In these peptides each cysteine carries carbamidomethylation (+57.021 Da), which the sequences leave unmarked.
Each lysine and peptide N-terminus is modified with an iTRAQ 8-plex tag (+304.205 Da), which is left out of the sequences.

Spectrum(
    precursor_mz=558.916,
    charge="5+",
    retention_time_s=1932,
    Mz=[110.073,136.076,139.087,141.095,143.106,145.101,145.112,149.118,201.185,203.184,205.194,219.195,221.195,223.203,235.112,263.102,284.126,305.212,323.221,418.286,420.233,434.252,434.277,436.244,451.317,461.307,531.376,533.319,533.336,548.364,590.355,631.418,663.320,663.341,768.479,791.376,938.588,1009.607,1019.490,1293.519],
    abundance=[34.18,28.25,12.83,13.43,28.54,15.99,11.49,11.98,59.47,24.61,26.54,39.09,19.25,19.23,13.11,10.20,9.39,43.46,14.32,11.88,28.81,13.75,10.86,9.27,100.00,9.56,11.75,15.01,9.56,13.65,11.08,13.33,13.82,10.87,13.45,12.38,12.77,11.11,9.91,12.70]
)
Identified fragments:
| m/z | ion |
|---|---|
| 451.317 | y1 |
| 434.252 | b1 |
| 663.320 | b3 |
| 791.376 | b4 |
| 1019.490 | b6 |
| 305.212 | whole tag |
Top hit: ENDQLDFIVETEGLKK (confidence 90%)
Explained intensity: 24%
Cleavages seen: 5 of 15
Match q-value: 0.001
Order not fixed by the main ion series: N2-D3, L5-D6, F7-K15

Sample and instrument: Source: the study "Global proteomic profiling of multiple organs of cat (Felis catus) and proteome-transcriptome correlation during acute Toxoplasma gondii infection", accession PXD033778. The material is from Felis catus. The sample: time: 7 days post-infection. Enzyme: trypsin. What were the spectra measured on? TripleTOF 5600.